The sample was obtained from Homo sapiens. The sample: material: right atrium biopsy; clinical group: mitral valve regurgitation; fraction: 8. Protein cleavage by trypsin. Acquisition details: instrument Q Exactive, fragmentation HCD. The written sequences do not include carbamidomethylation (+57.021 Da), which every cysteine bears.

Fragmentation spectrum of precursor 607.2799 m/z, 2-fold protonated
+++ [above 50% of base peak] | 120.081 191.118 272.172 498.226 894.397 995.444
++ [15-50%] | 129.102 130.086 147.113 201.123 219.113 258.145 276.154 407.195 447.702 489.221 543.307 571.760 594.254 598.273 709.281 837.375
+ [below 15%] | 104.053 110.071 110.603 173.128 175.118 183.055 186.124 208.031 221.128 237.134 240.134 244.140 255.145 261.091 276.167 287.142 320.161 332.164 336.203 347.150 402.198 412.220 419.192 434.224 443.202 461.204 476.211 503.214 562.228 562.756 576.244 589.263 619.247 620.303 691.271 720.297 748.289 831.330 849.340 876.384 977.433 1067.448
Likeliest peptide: AFTGKDCGTEK
How sure: 99%
Modified residues: only the fixed ones | Theoretical neutral mass: 1212.5445 Da | Error: +0.6 ppm | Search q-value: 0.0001 | From protein: Hepatocyte growth factor activator serine protease (HGFAC, Q04756) | Taxon: Homo sapiens | Measured neutral mass: 1212.545 Da | Order taken from the database: G8-T9
Peak annotations:
* 147.113 = y1
* 276.154 = y2
* 434.224 = y4
* 594.254 = y5
* 709.281 = y6
* 837.375 = y7
* 419.192 = y7^2+
* 894.397 = y8
* 447.702 = y8^2+
* 995.444 = y9
* 498.226 = y9^2+
* 571.760 = y10^2+
* 219.113 = b2
* 320.161 = b3
* 620.303 = b6
* 1067.448 = b10
* 129.102 = y1-H2O
* 130.086 = y1-NH3
* 258.145 = y2-H2O
* 576.244 = y5-H2O
* 691.271 = y6-H2O
* 876.384 = y8-H2O
* 977.433 = y9-H2O
* 489.221 = y9-H2O^2+
* 562.756 = y10-H2O^2+
* 191.118 = a2
* 598.273 = precursor-H2O^2+
* 186.124 = internal-GK
* 402.198 = internal-TGKD
* 120.081 = Imm-F